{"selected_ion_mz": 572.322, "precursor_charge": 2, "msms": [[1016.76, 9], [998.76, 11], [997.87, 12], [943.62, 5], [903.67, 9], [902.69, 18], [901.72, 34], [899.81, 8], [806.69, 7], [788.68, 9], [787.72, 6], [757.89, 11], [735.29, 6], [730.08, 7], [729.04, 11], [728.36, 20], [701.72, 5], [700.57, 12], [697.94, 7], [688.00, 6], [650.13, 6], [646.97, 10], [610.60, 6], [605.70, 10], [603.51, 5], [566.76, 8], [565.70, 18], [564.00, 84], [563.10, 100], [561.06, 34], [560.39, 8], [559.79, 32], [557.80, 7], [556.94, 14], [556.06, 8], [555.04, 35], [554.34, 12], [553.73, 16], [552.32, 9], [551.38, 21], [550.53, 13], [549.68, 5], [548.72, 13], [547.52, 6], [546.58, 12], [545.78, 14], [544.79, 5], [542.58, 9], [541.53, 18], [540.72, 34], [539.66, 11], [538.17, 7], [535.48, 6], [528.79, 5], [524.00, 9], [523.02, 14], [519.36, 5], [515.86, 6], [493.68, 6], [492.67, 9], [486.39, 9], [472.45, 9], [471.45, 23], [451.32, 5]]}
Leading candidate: LENSGQVVAVK - near certain
Chemical formula: C49H86N14O17
Calculated mass: 1142.6295 Da
Explained intensity: 21%
Backbone bonds with an ion: 4 of 10
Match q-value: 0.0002
Observed mass: 1142.629 Da
Assigned peaks: 563.10 -> precursor-H2O²⁺, 700.57 -> y(7), 701.72 -> y(7) M+1, 728.36 -> b(7), 787.72 -> y(8), 901.72 -> y(9), 902.69 -> y(9) M+1

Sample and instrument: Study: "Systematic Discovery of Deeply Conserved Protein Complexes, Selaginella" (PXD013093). Sample: Selaginella moellendorffii. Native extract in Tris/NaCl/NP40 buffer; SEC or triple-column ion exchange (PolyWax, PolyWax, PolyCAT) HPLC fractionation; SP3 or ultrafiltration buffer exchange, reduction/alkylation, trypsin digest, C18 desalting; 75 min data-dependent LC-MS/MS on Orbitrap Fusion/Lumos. Sample conditions: run type: fraction series; material: green tissue; extract: native protein extract, size exclusion chromatography; fraction: SEC fraction 05. Proteins were proteolysed with trypsin. MS/MS acquired on Orbitrap Fusion Lumos. Fragment tolerance: 0.5 m/z.